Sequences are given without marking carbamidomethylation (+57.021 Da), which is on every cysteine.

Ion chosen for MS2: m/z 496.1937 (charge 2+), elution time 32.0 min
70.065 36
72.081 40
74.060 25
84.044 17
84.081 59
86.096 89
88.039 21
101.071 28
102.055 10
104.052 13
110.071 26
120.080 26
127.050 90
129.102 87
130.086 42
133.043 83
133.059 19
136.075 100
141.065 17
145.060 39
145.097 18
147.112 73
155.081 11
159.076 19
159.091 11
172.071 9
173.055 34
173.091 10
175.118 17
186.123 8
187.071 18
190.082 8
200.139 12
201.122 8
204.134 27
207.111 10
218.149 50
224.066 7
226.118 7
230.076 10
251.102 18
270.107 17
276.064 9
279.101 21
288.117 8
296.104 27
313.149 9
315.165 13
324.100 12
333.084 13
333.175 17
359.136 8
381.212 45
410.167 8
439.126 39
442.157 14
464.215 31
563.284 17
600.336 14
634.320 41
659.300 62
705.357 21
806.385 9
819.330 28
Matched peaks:
  147.112 y1 +K
  218.149 y2 +A
  381.212 y3 +Y
  659.300 y5 +YD
  819.330 y6 +C
  410.167 y6++
  173.055 b2 +GD
  333.084 b3 +C
  129.102 y1-H2O
  130.086 y1-NH3
  200.139 y2-H2O
  201.122 y2-NH3
  145.060 a2
  439.126 int DCY
  442.157 int YDY
  84.081 immonium K-NH3
  88.039 immonium D
  133.043 immonium C(cam)
  136.075 immonium Y
Proposed peptides: {"GDCYDYAK": "secure"}
Modifications: only the fixed ones; Precursor mass error: -2.5 ppm; Protein: TRAP1 (MEDL_12079, A0A8S3QNR0); Location: 280-287; Protein's organism: Mytilus edulis

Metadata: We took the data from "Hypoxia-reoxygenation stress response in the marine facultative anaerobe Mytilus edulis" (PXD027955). This one is from Mytilus edulis. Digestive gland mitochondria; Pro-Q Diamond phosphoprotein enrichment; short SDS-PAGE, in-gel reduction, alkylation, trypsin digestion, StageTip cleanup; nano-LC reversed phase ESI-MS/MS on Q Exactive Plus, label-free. Conditions of this sample: material: digestive gland mitochondria; extract: phosphoprotein enrichment; treatment: hypoxia-reoxygenation (10 min anoxia, 15 min reoxygenation). Proteolytic enzyme: trypsin.